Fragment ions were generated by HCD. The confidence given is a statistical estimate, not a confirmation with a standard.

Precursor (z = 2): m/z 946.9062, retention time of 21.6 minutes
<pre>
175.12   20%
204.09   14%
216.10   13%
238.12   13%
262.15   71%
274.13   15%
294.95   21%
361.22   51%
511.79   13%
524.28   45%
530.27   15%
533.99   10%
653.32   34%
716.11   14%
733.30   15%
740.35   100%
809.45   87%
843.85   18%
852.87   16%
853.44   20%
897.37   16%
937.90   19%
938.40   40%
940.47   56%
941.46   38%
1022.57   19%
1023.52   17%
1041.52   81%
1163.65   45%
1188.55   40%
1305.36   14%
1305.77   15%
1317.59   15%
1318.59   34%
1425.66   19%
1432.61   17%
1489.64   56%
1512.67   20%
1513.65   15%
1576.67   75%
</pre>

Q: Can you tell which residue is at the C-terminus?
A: R, arginine.

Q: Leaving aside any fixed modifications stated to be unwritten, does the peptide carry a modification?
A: Yes, it is modified: oxidation on M8.

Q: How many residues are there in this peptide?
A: 17 residues long.

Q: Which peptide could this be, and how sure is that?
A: TSQSGDEM(ox)TSLSEYVSR (prob. 0.90)

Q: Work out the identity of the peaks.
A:
175.12	y1
216.10	internal SQ
262.15	y2
361.22	y3
524.28	y4
653.32	y5
740.35	y6
852.87	y15^2
853.44	y7
937.90	precursor-H2O^2
938.40	precursor-NH3^2
940.47	y8
1041.52	y9
1188.55	y10
1317.59	y11
1432.61	y12
1489.64	y13
1512.67	y14-CH4SO
1576.67	y14

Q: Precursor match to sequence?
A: The mass error is -6.7 ppm, as the calculated m/z is 946.9126.

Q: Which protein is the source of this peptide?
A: Heat shock protein HSP 90-beta (HSP90AB1, P08238), residues 459 to 475.

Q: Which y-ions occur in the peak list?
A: y1, y2, y3, y4, y5, y6, y7, y8, y9, y10, y11, y12, y13, y14 and y15.

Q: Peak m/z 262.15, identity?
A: That's y2 at m/z 262.15, in other words the last 2 residues (SR), charge 1+.